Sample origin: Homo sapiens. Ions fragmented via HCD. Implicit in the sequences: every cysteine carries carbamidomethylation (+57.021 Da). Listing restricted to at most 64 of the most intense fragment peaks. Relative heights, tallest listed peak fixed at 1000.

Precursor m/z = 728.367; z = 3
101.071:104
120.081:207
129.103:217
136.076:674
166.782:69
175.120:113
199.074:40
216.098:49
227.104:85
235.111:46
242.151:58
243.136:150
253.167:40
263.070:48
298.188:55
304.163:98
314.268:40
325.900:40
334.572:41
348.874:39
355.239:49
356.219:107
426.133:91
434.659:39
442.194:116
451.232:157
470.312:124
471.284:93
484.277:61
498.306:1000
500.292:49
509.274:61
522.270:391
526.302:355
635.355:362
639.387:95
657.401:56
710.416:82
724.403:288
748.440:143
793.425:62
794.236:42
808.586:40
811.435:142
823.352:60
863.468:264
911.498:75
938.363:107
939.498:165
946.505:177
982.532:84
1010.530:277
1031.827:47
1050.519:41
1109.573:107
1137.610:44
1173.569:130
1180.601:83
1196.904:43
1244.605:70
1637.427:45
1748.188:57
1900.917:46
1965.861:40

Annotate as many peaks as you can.
175.120 y1 | 304.163 y2 | 451.232 y3 | 522.270 y4 | 635.355 y5 | 748.440 y6 | 863.468 y7 | 1173.569 y9 | 1244.605 y10 | 498.306 b4 | 724.403 b6 | 811.435 b7 | 939.498 b8 | 1010.530 b9 | 946.505 y8-CH4SO | 1109.573 y9-CH4SO | 1180.601 y10-CH4SO | 793.425 b7-H2O | 470.312 a4 | 911.498 a8 | 982.532 a9 | 216.098 int SQ | 227.104 int PE | 235.111 int AY | 243.136 int EL | 263.070 int M(ox)D | 426.133 int YM(ox)D | 442.194 int PESQ | 101.071 Imm-Q | 120.081 Imm-F | 136.076 Imm-Y

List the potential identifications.
RELVPESQAYM(ox)DLLAFER - 0.99

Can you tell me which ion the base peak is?
At m/z 498.306: b4, corresponding to the first 4 residues (RELV), charge 1+.

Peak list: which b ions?
b4, b6, b7, b8 and b9.

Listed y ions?
y1, y2, y3, y4, y5, y6, y7, y9 and y10.